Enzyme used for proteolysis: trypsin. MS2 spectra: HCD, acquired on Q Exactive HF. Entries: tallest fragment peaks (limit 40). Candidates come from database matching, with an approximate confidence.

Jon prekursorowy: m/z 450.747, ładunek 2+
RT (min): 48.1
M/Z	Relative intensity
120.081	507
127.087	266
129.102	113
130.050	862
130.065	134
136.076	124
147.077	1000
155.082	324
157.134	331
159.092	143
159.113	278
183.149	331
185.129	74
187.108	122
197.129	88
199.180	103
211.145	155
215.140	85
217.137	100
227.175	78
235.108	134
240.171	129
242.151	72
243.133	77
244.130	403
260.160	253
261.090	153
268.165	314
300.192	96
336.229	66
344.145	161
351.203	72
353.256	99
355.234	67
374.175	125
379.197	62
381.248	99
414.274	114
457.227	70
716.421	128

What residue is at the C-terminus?
Glutamine [Q].

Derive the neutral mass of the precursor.
899.479 Da [(m/z − 1.00728) × 2].

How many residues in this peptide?
It contains 8 residues.

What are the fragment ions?
y(1) +Q (147.077); y(2) +L (260.160); b(2) +GP (155.082); b(3) +I (268.165); b(4) +L (381.248); y(1)-NH3 (130.050); y(2)-H2O (242.151); y(2)-NH3 (243.133); a(2) (127.087); a(3) (240.171); a(4) (353.256); int. PI-CO (183.149); int. IL-CO (199.180); int. PI (211.145); int. IL (227.175); int. ME (261.090); int. LME (374.175)

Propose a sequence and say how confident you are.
{"GPILMELQ": 0.98}

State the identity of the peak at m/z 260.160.
m/z 260.160 is assigned as y(2), that is, the last 2 residues (LQ), charge 1+.

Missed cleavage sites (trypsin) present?
None.

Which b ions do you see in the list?
b2, b3 and b4.

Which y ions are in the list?
y1 and y2.